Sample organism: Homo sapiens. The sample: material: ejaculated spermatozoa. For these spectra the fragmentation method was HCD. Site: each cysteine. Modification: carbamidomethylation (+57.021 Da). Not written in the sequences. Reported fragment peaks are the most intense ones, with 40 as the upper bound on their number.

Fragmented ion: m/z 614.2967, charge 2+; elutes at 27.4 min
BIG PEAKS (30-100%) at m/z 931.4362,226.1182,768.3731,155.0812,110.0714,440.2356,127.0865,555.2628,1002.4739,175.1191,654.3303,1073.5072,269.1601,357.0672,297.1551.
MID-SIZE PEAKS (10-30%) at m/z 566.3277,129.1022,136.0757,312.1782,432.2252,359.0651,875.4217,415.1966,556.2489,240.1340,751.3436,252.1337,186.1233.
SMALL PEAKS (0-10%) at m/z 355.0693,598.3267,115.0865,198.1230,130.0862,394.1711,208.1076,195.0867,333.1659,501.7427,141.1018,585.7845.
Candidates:
1. GPAAYNVDQHR | 0.99
Elemental formula: C52H78N18O17
Calculated mass: 1226.5792 Da
Backbone bonds with an ion: 10 of 10
Protein: Ciliary microtubule associated protein 1B (CIMAP1B, A8MYP8)
Position in protein: 219-229
Species: Homo sapiens
Neutral mass: 1226.579 Da
Order taken from the database: none
Fragment matches: immonium H (110.0714), a2 (127.0865), immonium Y (136.0757), b2 (155.0812), y1 (175.1191), a3 (198.1230), b3-H2O (208.1076), b3 (226.1182), internal PAA (240.1340), a4 (269.1601), b4 (297.1551), y2 (312.1782), y3 (440.2356), y8(2+) (501.7427), y4 (555.2628), b6-H2O (556.2489), y10(2+) (585.7845), y5 (654.3303), y6-NH3 (751.3436), y6 (768.3731), y7 (931.4362), y8 (1002.4739), y9 (1073.5072)